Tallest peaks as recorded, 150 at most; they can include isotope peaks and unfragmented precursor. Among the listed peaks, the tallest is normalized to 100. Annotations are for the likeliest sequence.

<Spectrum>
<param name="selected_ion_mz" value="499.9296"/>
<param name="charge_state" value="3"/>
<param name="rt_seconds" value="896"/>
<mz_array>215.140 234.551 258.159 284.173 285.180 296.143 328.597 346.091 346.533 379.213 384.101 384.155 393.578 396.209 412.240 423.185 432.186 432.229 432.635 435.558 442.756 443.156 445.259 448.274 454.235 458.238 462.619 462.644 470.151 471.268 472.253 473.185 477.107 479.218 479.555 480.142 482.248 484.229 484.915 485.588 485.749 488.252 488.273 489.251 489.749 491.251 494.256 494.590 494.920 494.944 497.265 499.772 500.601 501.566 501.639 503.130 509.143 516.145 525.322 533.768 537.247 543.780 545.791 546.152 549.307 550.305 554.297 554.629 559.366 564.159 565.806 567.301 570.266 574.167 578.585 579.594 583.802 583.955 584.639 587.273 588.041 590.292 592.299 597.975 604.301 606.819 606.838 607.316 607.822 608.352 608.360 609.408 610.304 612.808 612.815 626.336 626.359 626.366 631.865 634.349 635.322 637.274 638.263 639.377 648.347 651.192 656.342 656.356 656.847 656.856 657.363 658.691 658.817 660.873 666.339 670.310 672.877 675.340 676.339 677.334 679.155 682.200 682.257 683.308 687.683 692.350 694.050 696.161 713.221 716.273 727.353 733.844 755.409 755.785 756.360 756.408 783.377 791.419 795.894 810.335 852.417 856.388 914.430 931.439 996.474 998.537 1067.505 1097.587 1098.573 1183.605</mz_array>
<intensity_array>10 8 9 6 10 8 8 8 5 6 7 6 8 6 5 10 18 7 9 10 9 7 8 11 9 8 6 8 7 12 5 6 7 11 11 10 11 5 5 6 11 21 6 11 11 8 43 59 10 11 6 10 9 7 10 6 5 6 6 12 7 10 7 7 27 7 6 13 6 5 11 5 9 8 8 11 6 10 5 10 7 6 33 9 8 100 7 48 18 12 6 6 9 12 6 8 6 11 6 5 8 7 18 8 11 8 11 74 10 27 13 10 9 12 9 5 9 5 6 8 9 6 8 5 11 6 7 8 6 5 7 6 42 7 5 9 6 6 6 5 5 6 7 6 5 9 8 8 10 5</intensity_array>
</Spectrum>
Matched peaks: 284.173 = y2 +HK | 412.240 = y3 +Q | 525.322 = y4 +L | 626.359 = y5 +T | 755.409 = y6 +E | 998.537 = y8 +DK | 1097.587 = y9 +V | 549.307 = y9++ | 606.819 = y10++ +D | 656.342 = y11++ +V | 543.780 = b9++ | 676.339 = b11++ +QH | 608.352 = y5-H2O | 491.251 = y8-NH3++ | 482.248 = b4-H2O | 258.159 = a2 | 494.256 = p-NH3+++ | 379.213 = LQH internal | 494.590 = p-NH3+++ isotope | 494.920 = p-NH3+++ 2nd isotope | 607.316 = y10++ isotope | 607.822 = y10++ 2nd isotope | 656.847 = y11++ isotope | 756.408 = y6 isotope
Plausible peptides:
1. WVDVDKETLQHK 99%
Calculated mass: 1496.7623 Da
Mass error: +3.1 ppm
Explained intensity: 30%
Bonds covered: 10 of 11
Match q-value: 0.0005
Protein match: Sulfide:quinone oxidoreductase, mitochondrial (Sqor, Q9R112)
Position in protein: 315-326
Protein's organism: Mus musculus
Observed mass: 1496.767 Da
Order not fixed by the main ion series: D5-K6

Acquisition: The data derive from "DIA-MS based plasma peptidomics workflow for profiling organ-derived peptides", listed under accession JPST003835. This sample is of Mus musculus origin. Endogenous peptide extraction from mouse plasma (6 µL equivalent) and organs (400 µg equivalent); timsTOF HT LC-MS with DDA and DIA acquisition; some liver DDA runs compare precursor charge ranges 1-5 and 2-5. The sample: material: liver; extract: endogenous peptide extract. The spectra come from peptides that were not subjected to protease digestion. Spectra from timsTOF HT.